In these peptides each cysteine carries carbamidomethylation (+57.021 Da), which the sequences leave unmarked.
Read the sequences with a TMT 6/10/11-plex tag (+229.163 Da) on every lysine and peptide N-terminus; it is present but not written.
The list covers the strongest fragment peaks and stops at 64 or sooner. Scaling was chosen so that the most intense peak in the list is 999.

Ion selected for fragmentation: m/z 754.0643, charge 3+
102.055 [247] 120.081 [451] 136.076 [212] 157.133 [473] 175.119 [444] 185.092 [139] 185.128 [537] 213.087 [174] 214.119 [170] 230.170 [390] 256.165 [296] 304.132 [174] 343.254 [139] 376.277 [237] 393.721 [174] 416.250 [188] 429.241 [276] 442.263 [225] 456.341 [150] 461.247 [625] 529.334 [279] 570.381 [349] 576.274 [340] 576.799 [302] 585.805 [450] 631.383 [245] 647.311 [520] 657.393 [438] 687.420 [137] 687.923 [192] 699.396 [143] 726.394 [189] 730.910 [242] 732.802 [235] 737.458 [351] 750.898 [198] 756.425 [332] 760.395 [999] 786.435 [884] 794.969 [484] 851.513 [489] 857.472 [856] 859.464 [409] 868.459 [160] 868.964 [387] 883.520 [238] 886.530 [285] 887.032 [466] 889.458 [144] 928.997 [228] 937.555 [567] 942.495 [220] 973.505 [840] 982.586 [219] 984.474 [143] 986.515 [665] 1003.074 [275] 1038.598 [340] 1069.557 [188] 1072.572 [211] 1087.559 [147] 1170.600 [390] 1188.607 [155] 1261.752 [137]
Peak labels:
y1	175.119
y4	461.247
y5	576.274
y6	647.311
y7	760.395
y8	859.464
y9	973.505
y10	1072.572
b1	416.250
b2	529.334
b3	657.393
b4	786.435
b5	857.472
b6	986.515
b7	1087.559
b8	1188.607
b7-H2O	1069.557
b8-H2O	1170.600
internal LA-CO	157.133
internal LA	185.128
internal VN	214.119
imm(E)	102.055
whole tag	230.170
Putative peptide: WIQEAETTVNVLADASQR, probability 99%
Modified residues: only the fixed ones | Formula: C95[13C]4H159N26[15N]O33 | Monoisotopic mass: 2259.1698 Da | Precursor mass error: +0.6 ppm | Intensity explained: 49% | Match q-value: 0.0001 | From protein: Utrophin (UTRN, A0ABI7X2K6) | Residues: 2462-2479 | Organism: Felis catus

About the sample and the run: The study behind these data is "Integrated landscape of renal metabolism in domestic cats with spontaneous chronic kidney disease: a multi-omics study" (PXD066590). Sample species: Felis catus. Conditions of this sample: material: kidney medulla. Digestion protease: trypsin. Instrument: Orbitrap Fusion Lumos.